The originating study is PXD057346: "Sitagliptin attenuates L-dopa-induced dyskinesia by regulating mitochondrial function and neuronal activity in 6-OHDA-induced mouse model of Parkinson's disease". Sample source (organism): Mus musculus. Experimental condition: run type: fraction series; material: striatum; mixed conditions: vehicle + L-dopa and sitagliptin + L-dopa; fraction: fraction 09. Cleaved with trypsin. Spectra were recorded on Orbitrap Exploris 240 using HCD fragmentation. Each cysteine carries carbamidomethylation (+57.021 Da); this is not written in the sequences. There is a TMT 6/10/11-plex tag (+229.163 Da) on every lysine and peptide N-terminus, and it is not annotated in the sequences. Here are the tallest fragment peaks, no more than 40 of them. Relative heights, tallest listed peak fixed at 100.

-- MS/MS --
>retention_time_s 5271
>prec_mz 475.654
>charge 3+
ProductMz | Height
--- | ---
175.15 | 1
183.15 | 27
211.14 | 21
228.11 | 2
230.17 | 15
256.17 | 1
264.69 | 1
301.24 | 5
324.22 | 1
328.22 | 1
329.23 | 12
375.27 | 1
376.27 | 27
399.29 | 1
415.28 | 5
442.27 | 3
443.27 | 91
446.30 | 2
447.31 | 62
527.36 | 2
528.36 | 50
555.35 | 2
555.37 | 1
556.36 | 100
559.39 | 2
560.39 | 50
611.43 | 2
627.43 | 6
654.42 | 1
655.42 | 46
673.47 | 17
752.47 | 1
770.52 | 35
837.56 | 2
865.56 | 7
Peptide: VNIVPLIAK (prob. 60%) / VNIVPILAK (prob. 35%)
Leucine and isoleucine cannot be told apart here.
Measured neutral mass: 1423.940 Da
Ion assignments for the leading candidate: {"y1 +K": 376.27, "y2 +A": 447.31, "y3 +I": 560.39, "y4 +L": 673.47, "y5 +P": 770.52, "b1 +V": 329.23, "b2 +N": 443.27, "b3 +I": 556.36, "b4 +V": 655.42, "b5 +P": 752.47, "b6 +L": 865.56, "a1": 301.24, "a2": 415.28, "a3": 528.36, "a4": 627.43, "a6": 837.56, "int. PL-CO": 183.15, "int. PL": 211.14, "int. PLI": 324.22, "whole tag": 230.17}